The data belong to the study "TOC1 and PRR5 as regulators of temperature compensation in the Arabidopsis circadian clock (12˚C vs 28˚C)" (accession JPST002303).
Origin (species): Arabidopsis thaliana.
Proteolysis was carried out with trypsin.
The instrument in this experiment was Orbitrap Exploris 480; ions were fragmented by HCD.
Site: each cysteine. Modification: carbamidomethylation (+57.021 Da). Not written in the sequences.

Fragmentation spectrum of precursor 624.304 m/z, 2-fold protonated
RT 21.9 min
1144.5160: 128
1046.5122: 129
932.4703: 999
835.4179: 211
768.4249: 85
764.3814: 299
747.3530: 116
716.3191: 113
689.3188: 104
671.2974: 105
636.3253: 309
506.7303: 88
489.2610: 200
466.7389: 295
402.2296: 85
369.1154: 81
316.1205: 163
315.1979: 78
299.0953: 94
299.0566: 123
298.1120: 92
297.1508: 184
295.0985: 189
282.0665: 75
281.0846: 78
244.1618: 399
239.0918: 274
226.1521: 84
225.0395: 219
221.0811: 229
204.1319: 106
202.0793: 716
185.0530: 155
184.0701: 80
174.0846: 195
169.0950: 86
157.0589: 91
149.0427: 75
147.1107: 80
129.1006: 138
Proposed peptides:
1. NSNPAQFSSAPK [99%]
PTMs: none | Chemical formula: C53H82N16O19 | Cleavages seen: 10 of 11 | Precursor neutral mass: 1246.593 Da | Order not fixed by the main ion series: N1-S2
Peak labels: 129.1006 = y1-H2O | 147.1107 = y1 | 169.0950 = PA internal | 174.0846 = a2 | 184.0701 = b2-H2O | 185.0530 = b2-NH3 | 202.0793 = b2 | 226.1521 = y2-H2O | 244.1618 = y2 | 297.1508 = PAQ internal | 298.1120 = b3-H2O | 299.0953 = b3-NH3 | 315.1979 = y3 | 316.1205 = b3 | 402.2296 = y4 | 466.7389 = y9++ | 489.2610 = y5 | 636.3253 = y6 | 747.3530 = y7-NH3 | 764.3814 = y7 | 835.4179 = y8 | 932.4703 = y9 | 1046.5122 = y10